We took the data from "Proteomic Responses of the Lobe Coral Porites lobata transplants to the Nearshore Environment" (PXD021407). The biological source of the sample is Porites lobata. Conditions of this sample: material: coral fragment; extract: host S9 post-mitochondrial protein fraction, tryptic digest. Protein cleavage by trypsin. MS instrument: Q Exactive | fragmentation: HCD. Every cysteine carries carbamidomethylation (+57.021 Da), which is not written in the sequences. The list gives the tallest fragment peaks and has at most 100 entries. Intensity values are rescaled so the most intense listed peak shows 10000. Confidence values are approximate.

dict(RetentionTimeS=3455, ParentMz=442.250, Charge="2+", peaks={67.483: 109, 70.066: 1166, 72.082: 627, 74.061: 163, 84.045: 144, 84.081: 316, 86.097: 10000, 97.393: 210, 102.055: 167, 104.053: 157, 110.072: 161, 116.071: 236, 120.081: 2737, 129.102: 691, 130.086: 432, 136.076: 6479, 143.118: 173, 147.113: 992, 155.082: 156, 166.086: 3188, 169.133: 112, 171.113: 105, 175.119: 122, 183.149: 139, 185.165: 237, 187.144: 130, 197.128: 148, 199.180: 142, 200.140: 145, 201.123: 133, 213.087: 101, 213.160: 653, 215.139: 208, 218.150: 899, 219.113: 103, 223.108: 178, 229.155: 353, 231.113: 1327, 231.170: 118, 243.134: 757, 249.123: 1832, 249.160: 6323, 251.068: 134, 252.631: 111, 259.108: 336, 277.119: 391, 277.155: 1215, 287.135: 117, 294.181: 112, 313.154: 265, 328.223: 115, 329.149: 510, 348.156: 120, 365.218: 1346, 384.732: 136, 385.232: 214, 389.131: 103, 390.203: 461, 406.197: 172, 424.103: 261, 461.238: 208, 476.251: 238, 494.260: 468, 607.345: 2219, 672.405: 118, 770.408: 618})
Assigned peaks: y1 147.113, y2 218.150, y3 365.218, y4 494.260, y5 607.345, y6 770.408, b2 277.155, y1-H2O 129.102, y1-NH3 130.086, y2-H2O 200.140, y2-NH3 201.123, y4-H2O 476.251, a2 249.160, int LE-CO 215.139, int FA 219.113, int LE 243.134, int EF-CO 249.123, int EF-H2O 259.108, int EF 277.119, int EFA 348.156, int LEF 390.203, int YLE 406.197, int LEFA 461.238, Imm-E-H2O 84.045, Imm-K-NH3 84.081, Imm-L/I 86.097, Imm-E 102.055, Imm-F 120.081, Imm-Y 136.076
Top hit: LYLEFAK
How sure: 0.99
Calculated mass: 882.4851 Da; Bond coverage: 6 of 6; Termini: one end was not made by the enzyme